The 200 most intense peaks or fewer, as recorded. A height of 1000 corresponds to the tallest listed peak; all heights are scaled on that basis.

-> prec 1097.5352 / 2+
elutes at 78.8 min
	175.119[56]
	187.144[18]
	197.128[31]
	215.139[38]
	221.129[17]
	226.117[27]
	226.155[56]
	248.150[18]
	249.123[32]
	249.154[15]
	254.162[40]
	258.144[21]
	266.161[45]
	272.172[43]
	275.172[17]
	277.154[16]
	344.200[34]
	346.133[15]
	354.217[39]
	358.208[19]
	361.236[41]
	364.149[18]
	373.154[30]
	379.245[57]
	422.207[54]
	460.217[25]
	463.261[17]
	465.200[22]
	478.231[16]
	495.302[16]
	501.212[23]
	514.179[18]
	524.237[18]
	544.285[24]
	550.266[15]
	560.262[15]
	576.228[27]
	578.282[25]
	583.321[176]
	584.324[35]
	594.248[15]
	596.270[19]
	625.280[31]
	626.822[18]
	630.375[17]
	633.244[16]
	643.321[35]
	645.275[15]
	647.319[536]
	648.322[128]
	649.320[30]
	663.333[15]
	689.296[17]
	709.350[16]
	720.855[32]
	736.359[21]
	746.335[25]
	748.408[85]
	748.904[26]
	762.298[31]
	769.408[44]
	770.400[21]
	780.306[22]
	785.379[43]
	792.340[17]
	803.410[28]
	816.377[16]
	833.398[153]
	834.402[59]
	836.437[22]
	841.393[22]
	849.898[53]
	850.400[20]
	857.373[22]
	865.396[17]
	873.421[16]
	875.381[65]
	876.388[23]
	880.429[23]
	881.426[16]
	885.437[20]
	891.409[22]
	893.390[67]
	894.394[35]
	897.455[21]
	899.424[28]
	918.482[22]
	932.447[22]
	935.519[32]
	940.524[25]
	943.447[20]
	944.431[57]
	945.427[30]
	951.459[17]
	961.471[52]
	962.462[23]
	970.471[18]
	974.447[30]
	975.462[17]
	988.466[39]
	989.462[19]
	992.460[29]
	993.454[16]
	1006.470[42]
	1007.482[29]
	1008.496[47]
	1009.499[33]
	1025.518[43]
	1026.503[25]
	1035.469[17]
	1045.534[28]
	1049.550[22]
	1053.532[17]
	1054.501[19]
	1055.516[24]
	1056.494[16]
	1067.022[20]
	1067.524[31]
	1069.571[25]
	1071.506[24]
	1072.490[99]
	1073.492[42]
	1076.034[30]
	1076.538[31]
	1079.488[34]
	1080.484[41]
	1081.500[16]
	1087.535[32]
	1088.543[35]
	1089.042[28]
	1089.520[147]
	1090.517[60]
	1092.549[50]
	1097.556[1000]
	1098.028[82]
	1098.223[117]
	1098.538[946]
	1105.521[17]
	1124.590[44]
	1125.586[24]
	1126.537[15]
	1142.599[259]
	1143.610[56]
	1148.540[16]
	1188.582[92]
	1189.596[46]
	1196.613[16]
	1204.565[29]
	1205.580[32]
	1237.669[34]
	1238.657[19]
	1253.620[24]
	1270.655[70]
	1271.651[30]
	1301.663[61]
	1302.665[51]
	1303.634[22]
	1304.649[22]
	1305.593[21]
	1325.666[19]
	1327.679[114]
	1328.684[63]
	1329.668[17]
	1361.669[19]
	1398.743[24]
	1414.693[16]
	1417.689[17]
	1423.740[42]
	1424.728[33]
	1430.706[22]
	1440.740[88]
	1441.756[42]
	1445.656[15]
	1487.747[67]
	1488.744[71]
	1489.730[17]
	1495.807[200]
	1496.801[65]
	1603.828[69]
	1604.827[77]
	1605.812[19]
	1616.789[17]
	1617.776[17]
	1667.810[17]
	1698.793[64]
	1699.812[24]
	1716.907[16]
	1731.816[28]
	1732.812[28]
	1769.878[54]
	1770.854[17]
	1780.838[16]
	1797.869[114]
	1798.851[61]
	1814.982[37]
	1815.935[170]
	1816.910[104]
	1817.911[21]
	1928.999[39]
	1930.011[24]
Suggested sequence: ITFTDEGELVQQWPQM(ox)QK
Match confidence: high
Modifications: oxidation on M16; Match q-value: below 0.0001; Taxon: Homo sapiens; Residues whose order the peaks leave open: I1-T2, F3-T4, Q17-K18
Peaks accounted for: 275.17 -> y2, 422.21 -> y3, 550.27 -> y4, 647.32 -> y5, 833.40 -> y6, 961.47 -> y7, 1089.52 -> y8, 1188.58 -> y9, 1301.66 -> y10, 1430.71 -> y11, 1487.75 -> y12, 1616.79 -> y13, 1731.82 -> y14, 215.14 -> b2, 463.26 -> b4, 578.28 -> b5, 893.39 -> b8, 1006.47 -> b9, 1361.67 -> b12, 258.14 -> y2-NH3, 358.21 -> y3-CH4SO, 583.32 -> y5-CH4SO, 816.38 -> y6-NH3, 897.46 -> y7-CH4SO, 944.43 -> y7-NH3, 1025.52 -> y8-CH4SO, 1072.49 -> y8-NH3, 1124.59 -> y9-CH4SO, 1237.67 -> y10-CH4SO, 1423.74 -> y12-CH4SO, 1667.81 -> y14-CH4SO, 197.13 -> b2-H2O, 344.20 -> b3-H2O, 560.26 -> b5-H2O, 746.34 -> b7-H2O, 875.38 -> b8-H2O, 988.47 -> b9-H2O, 1087.54 -> b10-H2O, 187.14 -> a2, 865.40 -> a8, 364.15 -> internal-FTD, 373.15 -> internal-PQM(ox), 465.20 -> internal-TFTD, 501.21 -> internal-PQM(ox)Q, 584.32 -> y5-CH4SO iso1, 648.32 -> y5 iso1, 649.32 -> y5 iso2, 834.40 -> y6 iso1, 876.39 -> b8-H2O iso1, 894.39 -> b8 iso1, 945.43 -> y7-NH3 iso1, 989.46 -> b9-H2O iso1, 1007.48 -> b9 iso1, 1073.49 -> y8-NH3 iso1, 1088.54 -> b10-H2O iso1, 1090.52 -> y8 iso1, 1125.59 -> y9-CH4SO iso1, 1302.67 -> y10 iso1, 1488.74 -> y12 iso1, 1732.81 -> y14 iso1

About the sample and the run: The origin of the sample is Homo sapiens. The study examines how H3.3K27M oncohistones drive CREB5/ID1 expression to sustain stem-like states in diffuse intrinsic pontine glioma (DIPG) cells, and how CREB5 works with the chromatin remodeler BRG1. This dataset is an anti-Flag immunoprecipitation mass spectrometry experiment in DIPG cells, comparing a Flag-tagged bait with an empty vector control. Proteins were proteolysed with trypsin. Note that the data were acquired on Q Exactive HF with HCD fragmentation.